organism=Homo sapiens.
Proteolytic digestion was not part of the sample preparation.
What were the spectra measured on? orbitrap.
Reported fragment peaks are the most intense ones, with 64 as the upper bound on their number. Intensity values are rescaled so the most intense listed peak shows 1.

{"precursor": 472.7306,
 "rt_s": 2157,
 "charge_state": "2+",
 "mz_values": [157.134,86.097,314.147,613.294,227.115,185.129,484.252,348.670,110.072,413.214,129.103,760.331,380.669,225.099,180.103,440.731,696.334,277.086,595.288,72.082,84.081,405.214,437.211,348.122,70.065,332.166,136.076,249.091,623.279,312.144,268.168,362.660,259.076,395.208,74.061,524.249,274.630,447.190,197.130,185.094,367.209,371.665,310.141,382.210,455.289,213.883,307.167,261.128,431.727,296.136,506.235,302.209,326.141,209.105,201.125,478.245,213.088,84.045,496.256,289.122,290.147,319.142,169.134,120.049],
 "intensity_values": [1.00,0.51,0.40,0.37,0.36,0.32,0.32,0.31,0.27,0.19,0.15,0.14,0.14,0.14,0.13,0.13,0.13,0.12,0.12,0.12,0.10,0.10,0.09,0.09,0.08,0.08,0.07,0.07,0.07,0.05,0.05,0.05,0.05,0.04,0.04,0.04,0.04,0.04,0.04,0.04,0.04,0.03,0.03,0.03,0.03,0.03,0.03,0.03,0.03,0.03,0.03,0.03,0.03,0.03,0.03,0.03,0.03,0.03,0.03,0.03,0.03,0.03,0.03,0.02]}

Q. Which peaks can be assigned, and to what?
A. V immonium at 72.082, E-H2O immonium at 84.045, L/I immonium at 86.097, H immonium at 110.072, a2 at 157.134, b2 at 185.129, y2-H2O at 209.105, int SH at 225.099, y2 at 227.115, int M(ox)E-CO at 249.091, int M(ox)E-H2O at 259.076, int LM(ox) at 261.128, b3-CH4SO at 268.168, int M(ox)E at 277.086, y3-H2O at 296.136, y3 at 314.147, b3 at 332.166, int M(ox)EA at 348.122, y7-CH4SO(2+) at 348.670, y7-H2O(2+) at 371.665, y7(2+) at 380.669, y4-H2O at 395.208, y8-CH4SO(2+) at 405.214, y4 at 413.214, y8(2+) at 437.211, precursor-CH4SO(2+) at 440.731, int M(ox)EAV at 447.190, y5 at 484.252, y6-H2O at 595.288, y6 at 613.294, y7-CH4SO at 696.334, y7 at 760.331

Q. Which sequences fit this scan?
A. ALM(ox)EAVSHA, 0.99

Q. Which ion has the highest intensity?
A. m/z 157.134 is due to a2, that is, the first 2 residues (AL), charge 1+, minus CO.

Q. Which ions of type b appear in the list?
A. b2 and b3.

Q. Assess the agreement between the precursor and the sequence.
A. The calculated m/z is 472.7289, so the error is +3.5 ppm.

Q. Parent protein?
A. Brefeldin A-inhibited guanine nucleotide-exchange protein 2 (ARFGEF2, Q9Y6D5), residues 869 to 877.